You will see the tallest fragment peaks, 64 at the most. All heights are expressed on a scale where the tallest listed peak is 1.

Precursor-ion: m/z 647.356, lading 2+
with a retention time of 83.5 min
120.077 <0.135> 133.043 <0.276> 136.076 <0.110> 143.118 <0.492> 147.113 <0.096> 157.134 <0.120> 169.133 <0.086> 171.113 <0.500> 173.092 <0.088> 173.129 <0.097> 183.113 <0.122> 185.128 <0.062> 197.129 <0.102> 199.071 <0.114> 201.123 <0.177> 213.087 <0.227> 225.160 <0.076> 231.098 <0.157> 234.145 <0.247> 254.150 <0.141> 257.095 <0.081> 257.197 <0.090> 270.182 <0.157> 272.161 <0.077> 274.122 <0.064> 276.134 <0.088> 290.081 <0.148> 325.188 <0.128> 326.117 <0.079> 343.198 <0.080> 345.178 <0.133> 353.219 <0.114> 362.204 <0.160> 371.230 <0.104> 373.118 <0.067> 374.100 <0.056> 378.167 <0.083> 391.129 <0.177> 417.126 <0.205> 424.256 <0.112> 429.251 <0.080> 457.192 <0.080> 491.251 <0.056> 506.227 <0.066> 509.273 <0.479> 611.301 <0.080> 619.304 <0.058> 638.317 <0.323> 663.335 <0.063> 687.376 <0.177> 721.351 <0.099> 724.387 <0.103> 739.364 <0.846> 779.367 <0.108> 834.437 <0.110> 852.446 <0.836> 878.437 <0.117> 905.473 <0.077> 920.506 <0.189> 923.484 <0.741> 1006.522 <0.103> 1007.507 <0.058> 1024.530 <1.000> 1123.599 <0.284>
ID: GIVTALTEFQSK
ID confidence: 0.99
Backbone bonds with an ion: 10 of 11; Order not shown by the fragments: G1-I2
Assigned peaks: 147.11 [y1], 234.15 [y2], 362.20 [y3], 509.27 [y4], 638.32 [y5], 739.36 [y6], 852.45 [y7], 923.48 [y8], 1024.53 [y9], 1123.60 [y10], 171.11 [b2], 270.18 [b3], 371.23 [b4], 345.18 [y3-NH3], 721.35 [y6-H2O], 834.44 [y7-H2O], 905.47 [y8-H2O], 1006.52 [y9-H2O], 1007.51 [y9-NH3], 353.22 [b4-H2O], 424.26 [b5-H2O], 143.12 [a2], 157.13 [int. AL-CO], 173.09 [int. TA], 173.13 [int. VT-CO], 183.11 [int. VT-H2O], 185.13 [int. AL], 201.12 [int. VT], 213.09 [int. TE-H2O], 231.10 [int. TE], 254.15 [int. VTA-H2O], 272.16 [int. VTA], 276.13 [int. FQ], 378.17 [int. TEF], 491.25 [int. LTEF], 506.23 [int. TEFQ]

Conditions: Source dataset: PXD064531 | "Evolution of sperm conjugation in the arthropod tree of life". Sample details: organism: Lepyronia quadrangularis; material: spermatostyles (pooled from several males); extract: SDS-PAGE gel slice, in-gel tryptic digest; fraction: gel slice 2. The sample was digested using trypsin. The mass spectrometer used for acquisition was Orbitrap Fusion Lumos.